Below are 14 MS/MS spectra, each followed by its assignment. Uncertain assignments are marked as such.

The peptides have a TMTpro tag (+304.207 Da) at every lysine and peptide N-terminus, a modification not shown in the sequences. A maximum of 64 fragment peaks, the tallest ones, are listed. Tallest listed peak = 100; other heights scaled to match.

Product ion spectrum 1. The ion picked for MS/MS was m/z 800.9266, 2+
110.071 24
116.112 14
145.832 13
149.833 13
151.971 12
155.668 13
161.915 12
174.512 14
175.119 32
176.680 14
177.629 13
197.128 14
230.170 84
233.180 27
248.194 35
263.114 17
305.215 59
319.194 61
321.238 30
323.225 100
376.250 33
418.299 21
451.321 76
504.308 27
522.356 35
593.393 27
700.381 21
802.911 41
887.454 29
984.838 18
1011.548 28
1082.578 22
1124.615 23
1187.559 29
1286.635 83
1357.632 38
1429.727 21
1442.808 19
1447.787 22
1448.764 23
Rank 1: no peptide assigned

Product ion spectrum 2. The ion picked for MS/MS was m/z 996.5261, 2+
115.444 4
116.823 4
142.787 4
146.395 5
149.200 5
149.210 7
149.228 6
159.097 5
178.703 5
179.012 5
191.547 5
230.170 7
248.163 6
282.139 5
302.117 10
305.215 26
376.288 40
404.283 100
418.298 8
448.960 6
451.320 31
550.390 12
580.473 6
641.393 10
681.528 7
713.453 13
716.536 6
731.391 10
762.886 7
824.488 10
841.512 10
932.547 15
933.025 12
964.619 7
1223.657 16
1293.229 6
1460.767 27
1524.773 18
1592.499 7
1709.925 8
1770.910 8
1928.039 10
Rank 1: VPGM(ox)PM(ox)SDQYVK
Estimated confidence: medium, 80%
Competing matches: n/a
Peak assignments:
  302.117 internal PGM(ox)
  305.215 intact tag
  376.288 a1
  404.283 b1
  451.320 y1
  550.390 y2
  641.393 b4-CH4SO
  713.453 y3
  824.488 y4-NH3
  841.512 y4
  1223.657 y8-CH4SO
  1524.773 y11-CH4SO

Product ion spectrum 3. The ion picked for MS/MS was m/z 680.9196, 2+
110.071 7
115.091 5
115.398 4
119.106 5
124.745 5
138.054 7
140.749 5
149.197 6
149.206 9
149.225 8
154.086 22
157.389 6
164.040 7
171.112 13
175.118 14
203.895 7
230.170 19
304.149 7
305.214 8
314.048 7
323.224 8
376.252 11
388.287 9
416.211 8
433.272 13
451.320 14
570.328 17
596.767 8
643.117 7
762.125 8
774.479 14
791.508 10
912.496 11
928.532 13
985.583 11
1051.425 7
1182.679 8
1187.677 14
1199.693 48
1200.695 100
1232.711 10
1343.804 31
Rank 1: no confident match

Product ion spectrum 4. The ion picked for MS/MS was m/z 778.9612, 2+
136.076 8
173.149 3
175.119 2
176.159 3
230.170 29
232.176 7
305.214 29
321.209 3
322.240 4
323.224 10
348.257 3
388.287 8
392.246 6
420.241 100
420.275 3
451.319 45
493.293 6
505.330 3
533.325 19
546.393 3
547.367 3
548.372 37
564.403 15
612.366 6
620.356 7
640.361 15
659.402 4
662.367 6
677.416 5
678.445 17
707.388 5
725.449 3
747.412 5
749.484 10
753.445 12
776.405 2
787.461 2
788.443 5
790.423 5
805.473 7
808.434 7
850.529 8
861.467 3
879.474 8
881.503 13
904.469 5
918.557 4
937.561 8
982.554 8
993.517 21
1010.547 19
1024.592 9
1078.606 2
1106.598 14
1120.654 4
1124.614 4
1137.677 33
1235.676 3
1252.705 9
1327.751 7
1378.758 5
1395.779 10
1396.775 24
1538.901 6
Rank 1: DASSLTNLK
Estimated confidence: very low, 35%
Competing matches: n/a
Peak assignments:
  305.214 intact tag
  392.246 a1
  420.241 b1
  451.319 y1
  546.393 y2-H2O
  564.403 y2
  678.445 y3
  861.467 b6-H2O
  879.474 b6
  993.517 b7
  1078.606 a8
  1106.598 b8
  1120.654 y8-NH3
  1137.677 y8

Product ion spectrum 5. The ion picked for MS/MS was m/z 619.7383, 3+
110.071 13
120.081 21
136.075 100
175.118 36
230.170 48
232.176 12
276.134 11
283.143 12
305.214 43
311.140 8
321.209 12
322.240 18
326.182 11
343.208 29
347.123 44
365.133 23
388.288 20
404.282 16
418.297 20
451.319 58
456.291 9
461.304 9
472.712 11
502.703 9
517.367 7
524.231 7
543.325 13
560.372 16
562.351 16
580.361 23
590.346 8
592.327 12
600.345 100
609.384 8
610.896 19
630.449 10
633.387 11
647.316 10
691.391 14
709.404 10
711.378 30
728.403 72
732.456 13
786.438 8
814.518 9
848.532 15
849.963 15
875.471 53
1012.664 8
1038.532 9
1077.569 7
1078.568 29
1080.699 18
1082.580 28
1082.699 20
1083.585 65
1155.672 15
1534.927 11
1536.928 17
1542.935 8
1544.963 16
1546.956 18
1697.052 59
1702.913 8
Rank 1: VTQVLKEK
Estimated confidence: medium, 70%
Competing matches: LTNVKLEK (very low, 20%)
Peak assignments (best match):
  305.214 intact tag
  404.282 b1
  451.319 y1
  562.351 y2-H2O
  580.361 y2
  633.387 b3
  732.456 b4
  1012.664 y3

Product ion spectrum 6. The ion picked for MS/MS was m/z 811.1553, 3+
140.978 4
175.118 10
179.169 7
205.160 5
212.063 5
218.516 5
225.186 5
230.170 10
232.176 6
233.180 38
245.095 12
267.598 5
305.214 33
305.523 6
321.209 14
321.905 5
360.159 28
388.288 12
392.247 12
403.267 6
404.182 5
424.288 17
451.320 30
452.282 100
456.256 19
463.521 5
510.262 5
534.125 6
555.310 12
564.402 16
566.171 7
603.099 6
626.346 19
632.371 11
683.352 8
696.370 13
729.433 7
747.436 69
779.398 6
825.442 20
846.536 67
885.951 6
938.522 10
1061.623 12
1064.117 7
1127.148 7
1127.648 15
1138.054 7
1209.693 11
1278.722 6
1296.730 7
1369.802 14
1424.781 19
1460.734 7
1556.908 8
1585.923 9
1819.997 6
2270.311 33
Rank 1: SYAAQLKSQPGQLK
Estimated confidence: high, 99%
Competing matches: n/a
Intensity explained: 29%; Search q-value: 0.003
Peak assignments:
  305.214 intact tag
  392.247 b1
  451.320 y1
  555.310 b2
  564.402 y2
  626.346 b3
  729.433 b8 2+
  825.442 b5
  846.536 y5
  938.522 b6
  1061.623 y7
  1585.923 b9

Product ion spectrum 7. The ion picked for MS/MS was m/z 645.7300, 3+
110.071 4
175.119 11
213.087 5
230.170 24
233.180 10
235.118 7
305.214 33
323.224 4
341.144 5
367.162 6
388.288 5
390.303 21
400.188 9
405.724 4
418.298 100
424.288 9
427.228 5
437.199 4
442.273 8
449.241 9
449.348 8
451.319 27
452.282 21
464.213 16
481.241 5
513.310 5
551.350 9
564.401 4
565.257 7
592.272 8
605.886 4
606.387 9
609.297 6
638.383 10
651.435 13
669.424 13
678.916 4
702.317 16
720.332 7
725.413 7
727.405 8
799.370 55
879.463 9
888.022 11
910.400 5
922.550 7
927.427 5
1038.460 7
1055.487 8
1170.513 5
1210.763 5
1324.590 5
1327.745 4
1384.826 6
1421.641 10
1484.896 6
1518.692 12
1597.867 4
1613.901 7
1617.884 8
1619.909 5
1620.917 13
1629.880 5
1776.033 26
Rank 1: FVSSPTKEK
Estimated confidence: medium, 65%
Competing matches: n/a
Peak assignments:
  305.214 intact tag
  424.288 a1
  451.319 y1
  452.282 b1
  551.350 b2
  605.886 y5 2+
  638.383 b3
  725.413 b4
  1210.763 y5
  1384.826 y7

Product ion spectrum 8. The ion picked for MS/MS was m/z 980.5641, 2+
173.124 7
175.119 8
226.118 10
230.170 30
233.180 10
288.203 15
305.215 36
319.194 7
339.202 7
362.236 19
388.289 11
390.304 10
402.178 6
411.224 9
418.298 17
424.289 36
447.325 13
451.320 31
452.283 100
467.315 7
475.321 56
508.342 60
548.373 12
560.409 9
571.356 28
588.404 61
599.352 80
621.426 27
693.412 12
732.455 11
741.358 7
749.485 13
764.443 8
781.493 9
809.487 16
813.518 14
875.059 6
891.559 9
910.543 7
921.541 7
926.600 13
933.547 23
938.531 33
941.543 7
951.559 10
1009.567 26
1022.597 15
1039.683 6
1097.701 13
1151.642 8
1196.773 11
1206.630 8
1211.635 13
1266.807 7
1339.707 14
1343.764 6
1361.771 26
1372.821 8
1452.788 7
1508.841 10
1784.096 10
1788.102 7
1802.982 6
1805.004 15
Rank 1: unidentified

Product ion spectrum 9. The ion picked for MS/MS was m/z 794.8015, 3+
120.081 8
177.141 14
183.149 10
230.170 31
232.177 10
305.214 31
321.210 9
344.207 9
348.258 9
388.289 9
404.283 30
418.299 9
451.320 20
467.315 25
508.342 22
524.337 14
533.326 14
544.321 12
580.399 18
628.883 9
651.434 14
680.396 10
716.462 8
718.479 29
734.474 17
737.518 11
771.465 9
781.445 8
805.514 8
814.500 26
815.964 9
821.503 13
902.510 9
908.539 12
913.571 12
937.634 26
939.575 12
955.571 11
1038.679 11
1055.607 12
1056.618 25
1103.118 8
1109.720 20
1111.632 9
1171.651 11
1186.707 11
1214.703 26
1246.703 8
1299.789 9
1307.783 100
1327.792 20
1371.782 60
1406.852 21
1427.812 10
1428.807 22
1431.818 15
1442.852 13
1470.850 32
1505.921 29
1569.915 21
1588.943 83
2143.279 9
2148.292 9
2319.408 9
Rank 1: none found

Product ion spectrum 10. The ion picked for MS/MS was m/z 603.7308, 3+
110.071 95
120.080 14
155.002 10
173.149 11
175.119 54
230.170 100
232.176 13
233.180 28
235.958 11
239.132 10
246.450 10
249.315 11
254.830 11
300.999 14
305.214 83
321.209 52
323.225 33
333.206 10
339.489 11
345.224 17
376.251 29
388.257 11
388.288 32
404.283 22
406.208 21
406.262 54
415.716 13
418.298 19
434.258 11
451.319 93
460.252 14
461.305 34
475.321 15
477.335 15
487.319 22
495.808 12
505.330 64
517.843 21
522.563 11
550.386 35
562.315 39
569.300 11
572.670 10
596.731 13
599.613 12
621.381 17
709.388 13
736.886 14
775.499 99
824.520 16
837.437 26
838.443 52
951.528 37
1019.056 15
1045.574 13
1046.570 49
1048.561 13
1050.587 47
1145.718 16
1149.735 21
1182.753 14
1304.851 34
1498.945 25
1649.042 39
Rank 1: TVPKPQVK
Estimated confidence: medium, 75%
Competing matches: n/a
Peak assignments:
  305.214 intact tag
  388.257 y4 2+
  406.262 b1
  451.319 y1
  477.335 a2
  487.319 b2-H2O
  505.330 b2
  517.843 b4 2+
  550.386 y2
  775.499 y4
  1304.851 y6

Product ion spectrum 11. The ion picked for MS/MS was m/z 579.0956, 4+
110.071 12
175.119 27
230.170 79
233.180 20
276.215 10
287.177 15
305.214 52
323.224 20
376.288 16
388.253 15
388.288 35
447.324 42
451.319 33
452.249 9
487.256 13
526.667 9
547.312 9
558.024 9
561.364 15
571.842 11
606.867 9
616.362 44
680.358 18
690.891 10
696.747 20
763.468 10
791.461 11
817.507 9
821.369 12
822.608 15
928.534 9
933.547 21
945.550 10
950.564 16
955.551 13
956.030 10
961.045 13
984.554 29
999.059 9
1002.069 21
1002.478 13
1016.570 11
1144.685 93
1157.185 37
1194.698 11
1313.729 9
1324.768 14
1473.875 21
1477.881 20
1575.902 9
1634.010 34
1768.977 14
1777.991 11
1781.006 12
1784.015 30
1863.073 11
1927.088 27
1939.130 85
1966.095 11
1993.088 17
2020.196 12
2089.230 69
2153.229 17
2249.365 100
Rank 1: not identified

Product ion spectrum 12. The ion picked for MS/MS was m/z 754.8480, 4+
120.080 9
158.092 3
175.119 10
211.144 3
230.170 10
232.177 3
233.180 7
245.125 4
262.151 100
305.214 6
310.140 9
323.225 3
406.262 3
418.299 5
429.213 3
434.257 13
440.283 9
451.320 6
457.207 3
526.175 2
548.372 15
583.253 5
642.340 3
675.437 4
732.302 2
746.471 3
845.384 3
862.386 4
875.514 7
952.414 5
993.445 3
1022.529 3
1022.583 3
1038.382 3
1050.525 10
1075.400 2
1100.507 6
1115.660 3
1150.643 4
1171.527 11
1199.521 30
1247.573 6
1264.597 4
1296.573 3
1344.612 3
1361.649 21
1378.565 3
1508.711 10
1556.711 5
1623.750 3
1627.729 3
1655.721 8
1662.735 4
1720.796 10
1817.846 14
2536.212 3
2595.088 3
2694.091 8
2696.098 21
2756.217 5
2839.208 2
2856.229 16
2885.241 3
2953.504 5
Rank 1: not identified

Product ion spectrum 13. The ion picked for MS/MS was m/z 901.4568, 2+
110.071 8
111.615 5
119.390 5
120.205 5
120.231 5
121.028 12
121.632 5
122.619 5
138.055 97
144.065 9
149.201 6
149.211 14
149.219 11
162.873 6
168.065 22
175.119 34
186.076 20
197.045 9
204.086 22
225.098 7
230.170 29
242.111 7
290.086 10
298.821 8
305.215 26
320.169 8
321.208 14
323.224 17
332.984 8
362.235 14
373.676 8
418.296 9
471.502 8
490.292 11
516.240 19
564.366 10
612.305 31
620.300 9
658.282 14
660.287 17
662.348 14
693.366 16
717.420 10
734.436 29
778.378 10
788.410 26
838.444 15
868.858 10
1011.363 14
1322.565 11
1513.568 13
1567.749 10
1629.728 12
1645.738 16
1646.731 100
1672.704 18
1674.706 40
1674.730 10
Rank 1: no reliable match

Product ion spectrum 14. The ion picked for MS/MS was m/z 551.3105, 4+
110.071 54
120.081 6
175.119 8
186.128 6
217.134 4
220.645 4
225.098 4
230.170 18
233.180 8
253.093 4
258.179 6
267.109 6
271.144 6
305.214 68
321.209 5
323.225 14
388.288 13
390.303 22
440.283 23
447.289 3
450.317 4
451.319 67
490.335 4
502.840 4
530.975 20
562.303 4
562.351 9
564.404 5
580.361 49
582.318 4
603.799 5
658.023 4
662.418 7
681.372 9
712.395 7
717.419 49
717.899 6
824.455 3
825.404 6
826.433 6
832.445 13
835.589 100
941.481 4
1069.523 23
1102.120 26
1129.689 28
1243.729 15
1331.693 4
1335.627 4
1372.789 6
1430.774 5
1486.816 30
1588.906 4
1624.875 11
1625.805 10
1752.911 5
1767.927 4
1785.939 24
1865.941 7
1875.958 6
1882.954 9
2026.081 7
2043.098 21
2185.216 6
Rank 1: not identified

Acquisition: Organism of origin: Mus musculus. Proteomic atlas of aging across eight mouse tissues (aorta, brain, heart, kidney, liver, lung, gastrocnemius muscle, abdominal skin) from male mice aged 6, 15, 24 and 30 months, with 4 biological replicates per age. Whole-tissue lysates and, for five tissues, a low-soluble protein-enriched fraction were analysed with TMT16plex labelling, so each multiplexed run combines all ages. Proteins were digested with trypsin. The measurements were made on Orbitrap Fusion Lumos.